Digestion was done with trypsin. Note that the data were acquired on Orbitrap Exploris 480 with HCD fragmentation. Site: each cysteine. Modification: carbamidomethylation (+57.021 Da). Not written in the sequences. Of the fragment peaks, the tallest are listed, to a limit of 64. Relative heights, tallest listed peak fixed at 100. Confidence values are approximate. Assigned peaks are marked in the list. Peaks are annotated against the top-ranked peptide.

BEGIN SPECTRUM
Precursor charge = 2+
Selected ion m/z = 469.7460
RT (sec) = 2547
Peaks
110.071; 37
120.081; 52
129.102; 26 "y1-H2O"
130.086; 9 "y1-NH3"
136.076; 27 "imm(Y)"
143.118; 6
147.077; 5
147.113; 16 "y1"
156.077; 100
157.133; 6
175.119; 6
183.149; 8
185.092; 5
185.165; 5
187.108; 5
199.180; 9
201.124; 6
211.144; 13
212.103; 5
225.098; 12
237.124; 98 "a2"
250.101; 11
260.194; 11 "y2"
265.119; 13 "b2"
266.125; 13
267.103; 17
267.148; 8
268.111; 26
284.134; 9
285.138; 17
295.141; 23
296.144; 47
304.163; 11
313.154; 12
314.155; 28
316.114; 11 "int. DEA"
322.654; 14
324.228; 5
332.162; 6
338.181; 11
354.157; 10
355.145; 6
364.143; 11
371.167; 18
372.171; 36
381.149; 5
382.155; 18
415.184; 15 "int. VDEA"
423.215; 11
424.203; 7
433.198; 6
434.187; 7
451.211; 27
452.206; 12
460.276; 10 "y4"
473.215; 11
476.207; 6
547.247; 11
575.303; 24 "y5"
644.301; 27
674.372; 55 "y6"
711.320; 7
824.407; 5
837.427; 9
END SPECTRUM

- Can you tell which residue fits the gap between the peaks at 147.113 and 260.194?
  Observed difference: 113.081. Matching residue: leucine or isoleucine (L/I). Residue mass: 113.084.

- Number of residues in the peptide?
  8 residues long.

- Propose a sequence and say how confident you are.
  TYVDEALK
Confidence in the match: confident, 99%

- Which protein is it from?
  Lactase (LOC559107, F1Q8B5), residues 1261 to 1268 (other genes whose proteins hold it: 1).